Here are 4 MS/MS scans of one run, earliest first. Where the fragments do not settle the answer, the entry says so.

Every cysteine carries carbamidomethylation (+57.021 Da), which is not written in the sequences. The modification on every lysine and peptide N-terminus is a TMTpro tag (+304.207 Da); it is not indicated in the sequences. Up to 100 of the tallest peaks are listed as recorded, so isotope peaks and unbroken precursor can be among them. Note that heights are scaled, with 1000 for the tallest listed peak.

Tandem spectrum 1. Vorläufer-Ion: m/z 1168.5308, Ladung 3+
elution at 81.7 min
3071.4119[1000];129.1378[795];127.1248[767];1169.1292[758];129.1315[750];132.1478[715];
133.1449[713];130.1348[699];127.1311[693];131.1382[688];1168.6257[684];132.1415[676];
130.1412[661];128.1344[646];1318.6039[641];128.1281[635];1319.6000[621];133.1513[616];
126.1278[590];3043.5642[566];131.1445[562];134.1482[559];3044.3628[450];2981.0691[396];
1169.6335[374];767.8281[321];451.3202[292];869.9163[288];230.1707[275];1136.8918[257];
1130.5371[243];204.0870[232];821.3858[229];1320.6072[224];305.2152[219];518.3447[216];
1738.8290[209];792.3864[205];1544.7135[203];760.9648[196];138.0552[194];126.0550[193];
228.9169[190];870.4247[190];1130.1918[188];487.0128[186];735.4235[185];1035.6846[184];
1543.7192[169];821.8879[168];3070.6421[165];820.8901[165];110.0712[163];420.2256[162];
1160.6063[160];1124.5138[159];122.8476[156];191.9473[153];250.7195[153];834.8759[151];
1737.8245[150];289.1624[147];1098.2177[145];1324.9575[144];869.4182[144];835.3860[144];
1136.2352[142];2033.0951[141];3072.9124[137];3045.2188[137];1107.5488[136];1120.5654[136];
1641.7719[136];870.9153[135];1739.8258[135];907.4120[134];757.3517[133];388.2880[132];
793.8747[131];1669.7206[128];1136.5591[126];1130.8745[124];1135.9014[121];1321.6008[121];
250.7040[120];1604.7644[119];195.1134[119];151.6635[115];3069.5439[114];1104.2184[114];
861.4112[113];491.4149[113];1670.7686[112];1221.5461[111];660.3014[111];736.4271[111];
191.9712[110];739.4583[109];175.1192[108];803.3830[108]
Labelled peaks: 175.1192 = y1 +R, 289.1624 = y2 +N, 792.3864 = y7, 1221.5461 = y11, 1543.7192 = y14 +PQP, 820.8901 = y15++ +P, 1737.8245 = y16 +P, 869.4182 = y16++, 735.4235 = b4, 1107.5488 = b8-CH4SO, 834.8759 = b13-H3PO4++, 110.0712 = imm H, 305.2152 = whole tag, 126.1278 = reporter ion, 127.1248 = reporter ion, 127.1311 = reporter ion, 128.1281 = reporter ion, 128.1344 = reporter ion, 129.1315 = reporter ion, 129.1378 = reporter ion, 130.1348 = reporter ion, 130.1412 = reporter ion, 131.1382 = reporter ion, 131.1445 = reporter ion, 132.1415 = reporter ion, 132.1478 = reporter ion, 133.1449 = reporter ion, 133.1513 = reporter ion, 134.1482 = reporter ion, 736.4271 = b4 M+1, 821.3858 = y15++ M+1, 821.8879 = y15++ M+2, 869.9163 = y16++ M+1, 870.4247 = y16++ M+2, 1544.7135 = y14 M+1, 1738.8290 = y16 M+1, 1739.8258 = y16 M+2
Peptide matches:
1. SLTEM[Oxidation]SSDFGHSS[Phospho]PPPQPPSMNSLSSENR (75%)
2. SLTEM[Oxidation]SSDFGHS[Phospho]SPPPQPPSMNSLSSENR (10%)

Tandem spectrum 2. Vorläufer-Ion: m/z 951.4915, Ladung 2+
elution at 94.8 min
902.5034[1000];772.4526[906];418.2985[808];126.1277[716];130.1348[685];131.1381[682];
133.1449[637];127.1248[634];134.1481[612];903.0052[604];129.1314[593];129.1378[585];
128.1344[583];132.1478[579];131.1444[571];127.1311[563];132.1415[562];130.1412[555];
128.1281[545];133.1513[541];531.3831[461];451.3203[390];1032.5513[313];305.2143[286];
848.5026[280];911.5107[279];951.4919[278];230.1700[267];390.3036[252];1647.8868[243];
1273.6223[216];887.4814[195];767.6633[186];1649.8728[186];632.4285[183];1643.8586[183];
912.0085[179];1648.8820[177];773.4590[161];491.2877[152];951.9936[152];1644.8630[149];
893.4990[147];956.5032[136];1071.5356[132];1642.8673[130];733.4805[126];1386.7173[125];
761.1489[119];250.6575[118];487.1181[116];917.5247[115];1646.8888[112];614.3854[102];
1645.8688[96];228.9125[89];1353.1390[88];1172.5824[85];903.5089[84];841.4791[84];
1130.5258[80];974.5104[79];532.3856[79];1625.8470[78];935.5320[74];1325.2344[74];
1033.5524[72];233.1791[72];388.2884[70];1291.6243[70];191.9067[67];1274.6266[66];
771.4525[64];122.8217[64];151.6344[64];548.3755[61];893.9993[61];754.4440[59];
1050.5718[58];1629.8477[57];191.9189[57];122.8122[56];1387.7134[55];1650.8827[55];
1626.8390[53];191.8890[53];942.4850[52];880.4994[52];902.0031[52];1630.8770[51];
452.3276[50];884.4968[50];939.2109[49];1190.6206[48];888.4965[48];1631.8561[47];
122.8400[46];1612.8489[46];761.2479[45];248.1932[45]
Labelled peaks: 451.3203 = y1 +K, 614.3854 = y2 +Y, 772.4526 = y4 +GT, 887.4814 = y5 +D, 418.2985 = b1 +L, 531.3831 = b2 +I, 632.4285 = b3 +T, 733.4805 = b4 +T, 848.5026 = b5 +D, 1130.5258 = b7 +S[Phospho]D, 754.4440 = y4-H2O, 956.5032 = y6-H3PO4, 1071.5356 = y7-H3PO4, 1172.5824 = y8-H3PO4, 1273.6223 = y9-H3PO4, 1386.7173 = y10-H3PO4, 917.5247 = b6-H3PO4, 1032.5513 = b7-H3PO4, 1190.6206 = b9-H3PO4, 390.3036 = a1, 902.5034 = p-H3PO4++, 942.4850 = p-H2O++, 951.4919 = p++, 305.2143 = whole tag, 126.1277 = reporter ion, 127.1248 = reporter ion, 127.1311 = reporter ion, 128.1281 = reporter ion, 128.1344 = reporter ion, 129.1314 = reporter ion, 129.1378 = reporter ion, 130.1348 = reporter ion, 130.1412 = reporter ion, 131.1381 = reporter ion, 131.1444 = reporter ion, 132.1415 = reporter ion, 132.1478 = reporter ion, 133.1449 = reporter ion, 133.1513 = reporter ion, 134.1481 = reporter ion, 452.3276 = y1 M+1, 532.3856 = b2 M+1, 773.4590 = y4 M+1, 903.0052 = p-H3PO4++ M+1, 903.5089 = p-H3PO4++ M+2, 951.9936 = p++ M+1, 1033.5524 = b7-H3PO4 M+1, 1274.6266 = y9-H3PO4 M+1, 1387.7134 = y10-H3PO4 M+1
Peptide matches:
1. LITTDS[Phospho]DGTYK (99%)
Modifications: phosphorylation on S6 | Bond coverage: 9 of 10

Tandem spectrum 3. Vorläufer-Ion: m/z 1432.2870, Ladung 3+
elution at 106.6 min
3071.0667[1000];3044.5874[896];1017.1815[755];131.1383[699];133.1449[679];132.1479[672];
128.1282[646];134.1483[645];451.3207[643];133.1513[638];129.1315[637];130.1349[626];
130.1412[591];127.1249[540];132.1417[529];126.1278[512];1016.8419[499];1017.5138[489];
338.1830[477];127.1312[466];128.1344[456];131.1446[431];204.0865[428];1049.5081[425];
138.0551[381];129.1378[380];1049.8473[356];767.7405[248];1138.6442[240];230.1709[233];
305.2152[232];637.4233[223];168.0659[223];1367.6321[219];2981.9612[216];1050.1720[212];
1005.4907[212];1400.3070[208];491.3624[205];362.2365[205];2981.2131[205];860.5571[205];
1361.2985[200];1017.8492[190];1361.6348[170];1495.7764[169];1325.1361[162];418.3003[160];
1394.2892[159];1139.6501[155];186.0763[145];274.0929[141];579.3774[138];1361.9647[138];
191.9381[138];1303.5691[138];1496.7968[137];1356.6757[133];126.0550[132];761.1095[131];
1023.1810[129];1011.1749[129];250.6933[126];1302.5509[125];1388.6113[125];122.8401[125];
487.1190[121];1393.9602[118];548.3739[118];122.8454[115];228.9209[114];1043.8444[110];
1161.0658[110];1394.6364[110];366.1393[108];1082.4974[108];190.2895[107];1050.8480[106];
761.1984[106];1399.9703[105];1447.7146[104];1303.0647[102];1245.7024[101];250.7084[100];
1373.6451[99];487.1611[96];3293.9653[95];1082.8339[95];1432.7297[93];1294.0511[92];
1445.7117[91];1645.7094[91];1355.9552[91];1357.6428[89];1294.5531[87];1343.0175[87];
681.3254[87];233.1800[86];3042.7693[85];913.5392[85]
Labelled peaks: 451.3207 = y1 +K, 637.4233 = y3 +SV, 913.5392 = y5 +FE, 1138.6442 = y7 +PQ, 1645.7094 = y26++, 362.2365 = b1 +G, 1005.4907 = b7, 305.2152 = whole tag, 126.1278 = reporter ion, 127.1249 = reporter ion, 127.1312 = reporter ion, 128.1282 = reporter ion, 128.1344 = reporter ion, 129.1315 = reporter ion, 129.1378 = reporter ion, 130.1349 = reporter ion, 130.1412 = reporter ion, 131.1383 = reporter ion, 131.1446 = reporter ion, 132.1417 = reporter ion, 132.1479 = reporter ion, 133.1449 = reporter ion, 133.1513 = reporter ion, 134.1483 = reporter ion, 1139.6501 = y7 M+1
Peptide matches:
1. GPSSQEDESGGLEDS[Phospho]PDRGACST[Phospho]PEM[Oxidation]PQFESVK (35%)
2. GPSSQEDESGGLEDS[Phospho]PDRGACS[Phospho]TPEM[Oxidation]PQFESVK (25%)
3. GPSSQEDESGGLEDSPDRGACS[Phospho]T[Phospho]PEM[Oxidation]PQFESVK (15%)
4. GPSSQEDES[Phospho]GGLEDS[Phospho]PDRGACSTPEM[Oxidation]PQFESVK (5%)

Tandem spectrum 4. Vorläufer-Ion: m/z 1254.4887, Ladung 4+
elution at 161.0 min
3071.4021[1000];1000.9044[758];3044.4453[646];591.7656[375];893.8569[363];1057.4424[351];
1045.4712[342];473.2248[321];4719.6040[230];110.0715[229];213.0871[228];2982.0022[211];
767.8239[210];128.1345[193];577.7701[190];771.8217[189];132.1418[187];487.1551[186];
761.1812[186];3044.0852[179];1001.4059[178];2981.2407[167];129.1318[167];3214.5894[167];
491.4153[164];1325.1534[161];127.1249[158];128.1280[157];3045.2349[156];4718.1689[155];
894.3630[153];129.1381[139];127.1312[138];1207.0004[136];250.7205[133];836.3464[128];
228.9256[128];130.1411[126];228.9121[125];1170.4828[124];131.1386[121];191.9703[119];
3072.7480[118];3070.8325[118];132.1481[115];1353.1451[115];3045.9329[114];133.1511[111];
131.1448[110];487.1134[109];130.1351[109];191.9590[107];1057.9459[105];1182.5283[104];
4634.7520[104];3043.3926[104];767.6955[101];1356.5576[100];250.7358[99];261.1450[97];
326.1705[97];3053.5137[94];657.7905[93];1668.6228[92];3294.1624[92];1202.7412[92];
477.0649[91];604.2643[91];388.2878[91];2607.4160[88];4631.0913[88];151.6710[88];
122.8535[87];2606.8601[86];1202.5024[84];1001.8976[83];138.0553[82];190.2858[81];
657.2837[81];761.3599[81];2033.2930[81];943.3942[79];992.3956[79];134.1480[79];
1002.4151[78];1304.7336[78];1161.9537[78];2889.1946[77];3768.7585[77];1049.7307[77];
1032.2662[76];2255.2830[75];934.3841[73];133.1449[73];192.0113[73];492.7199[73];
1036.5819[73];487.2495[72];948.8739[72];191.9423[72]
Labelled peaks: 261.1450 = y2 +LE, 473.2248 = y4 +PD, 1045.4712 = b6, 1182.5283 = b7 +H, 591.7656 = b7++, 657.2837 = b8++ +M, 771.8217 = b11++ +GGD, 836.3464 = b12++ +E, 893.8569 = b13++ +D, 943.3942 = b14++ +V, 1000.9044 = b15++ +D, 1057.4424 = b16++ +L, 1170.4828 = b18++ +PE, 934.3841 = b14-H2O++, 326.1705 = DLP internal, 110.0715 = imm H, 127.1249 = reporter ion, 127.1312 = reporter ion, 128.1280 = reporter ion, 128.1345 = reporter ion, 129.1318 = reporter ion, 129.1381 = reporter ion, 130.1351 = reporter ion, 130.1411 = reporter ion, 131.1386 = reporter ion, 131.1448 = reporter ion, 132.1418 = reporter ion, 132.1481 = reporter ion, 133.1449 = reporter ion, 133.1511 = reporter ion, 134.1480 = reporter ion, 657.7905 = b8++ M+1, 894.3630 = b13++ M+1, 1001.4059 = b15++ M+1, 1057.9459 = b16++ M+1
Peptide matches:
1. FSEMMDHMGGDEDVDLPEVDGADDDS[Phospho]QDS[Phospho]DDEKM[Oxidation]PDLE (90%)
Modifications: phosphorylation on S26, phosphorylation on S29 and oxidation on M34 | Bond coverage: 12 of 37

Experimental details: The sample material stems from Mus musculus. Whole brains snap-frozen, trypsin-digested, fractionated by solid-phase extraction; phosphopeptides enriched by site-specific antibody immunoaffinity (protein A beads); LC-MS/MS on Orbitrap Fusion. Conditions of this sample: material: whole brain; time: postnatal day 21; extract: phosphopeptide immunoaffinity enrichment. The proteins underwent trypsin digestion. Instrument: Orbitrap Fusion, HCD.